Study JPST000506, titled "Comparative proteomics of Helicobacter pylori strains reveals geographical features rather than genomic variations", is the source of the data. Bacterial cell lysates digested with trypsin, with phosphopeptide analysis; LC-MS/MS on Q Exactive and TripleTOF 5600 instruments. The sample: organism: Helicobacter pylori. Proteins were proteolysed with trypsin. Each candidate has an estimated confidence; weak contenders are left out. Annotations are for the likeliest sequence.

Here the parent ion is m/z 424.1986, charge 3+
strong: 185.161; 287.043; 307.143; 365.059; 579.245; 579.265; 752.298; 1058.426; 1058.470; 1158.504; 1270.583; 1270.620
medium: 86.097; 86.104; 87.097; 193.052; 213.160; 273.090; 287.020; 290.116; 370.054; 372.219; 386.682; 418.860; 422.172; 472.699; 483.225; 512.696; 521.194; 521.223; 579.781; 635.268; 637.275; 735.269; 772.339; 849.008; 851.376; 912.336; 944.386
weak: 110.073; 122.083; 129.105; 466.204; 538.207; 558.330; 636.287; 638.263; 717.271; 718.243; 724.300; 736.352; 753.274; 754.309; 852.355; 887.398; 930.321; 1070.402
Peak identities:
1058.426 y9
185.161 a2
1270.583 parent
307.143 y2
579.245 y10^2+
521.194 y9-NH3^2+
635.268 y5
213.160 b2
472.699 y8^2+
290.116 y2-NH3
86.097 imm. L/I
521.223 y4
944.386 y8
772.339 y6
422.172 y3
386.682 y6^2+
466.204 internal DHNV
129.105 y1-H2O
110.073 imm. H
636.287 b6
754.309 y6-H2O
887.398 y7
Possible sequences:
- LVNGDHNVDC[Carbamidomethyl]K: 99%
Modifications: carbamidomethylation on C10; Molecular formula: C51H83N17O19S; Calculated mass: 1269.5772 Da; Mass error: -2.5 ppm; Intensity explained: 52%; Cleavages seen: 9 of 10; Observed mass: 1269.574 Da; Residues whose order the peaks leave open: C10-K11